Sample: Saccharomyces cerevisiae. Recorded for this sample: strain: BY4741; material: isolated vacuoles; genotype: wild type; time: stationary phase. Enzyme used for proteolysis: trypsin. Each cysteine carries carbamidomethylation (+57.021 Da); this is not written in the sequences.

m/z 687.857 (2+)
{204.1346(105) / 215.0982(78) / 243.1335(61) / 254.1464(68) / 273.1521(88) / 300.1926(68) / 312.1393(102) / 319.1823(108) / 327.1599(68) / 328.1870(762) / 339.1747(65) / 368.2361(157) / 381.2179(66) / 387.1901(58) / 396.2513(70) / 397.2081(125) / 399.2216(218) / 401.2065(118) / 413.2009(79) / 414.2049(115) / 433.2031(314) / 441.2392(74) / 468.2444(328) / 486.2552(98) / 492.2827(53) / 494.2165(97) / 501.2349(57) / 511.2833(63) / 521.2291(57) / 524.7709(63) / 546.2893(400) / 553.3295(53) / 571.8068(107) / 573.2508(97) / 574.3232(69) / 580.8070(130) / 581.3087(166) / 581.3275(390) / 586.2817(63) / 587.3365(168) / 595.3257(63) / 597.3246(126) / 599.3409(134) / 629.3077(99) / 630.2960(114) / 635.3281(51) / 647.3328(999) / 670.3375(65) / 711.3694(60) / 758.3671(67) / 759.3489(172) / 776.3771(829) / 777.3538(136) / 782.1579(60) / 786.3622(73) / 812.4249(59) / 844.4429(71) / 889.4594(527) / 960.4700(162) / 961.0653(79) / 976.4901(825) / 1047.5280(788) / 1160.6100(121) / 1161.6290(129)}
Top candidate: DVIASIETLDNGK (confident)
Formula: C58H99N15O23
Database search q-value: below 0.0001
Species: Saccharomyces cerevisiae
Precursor neutral mass: 1373.699 Da
Order not fixed by the main ion series: D1-V2, D10-N11, G12-K13
Peak identities:
ion	m/z
y2	204.1346
int(IE)	243.1335
a3	300.1926
b3	328.1870
b4-H2O	381.2179
b4	399.2216
y4	433.2031
b5-H2O	468.2444
b5	486.2552
y5	546.2893
y11-H2O++	571.8068
y11++	580.8070
y11++ 13C	581.3087
b6-H2O	581.3275
b6	599.3409
y6	647.3328
y7-H2O	758.3671
y7-NH3	759.3489
y7	776.3771
y8	889.4594
y9	976.4901
y10	1047.5280
y11	1160.6100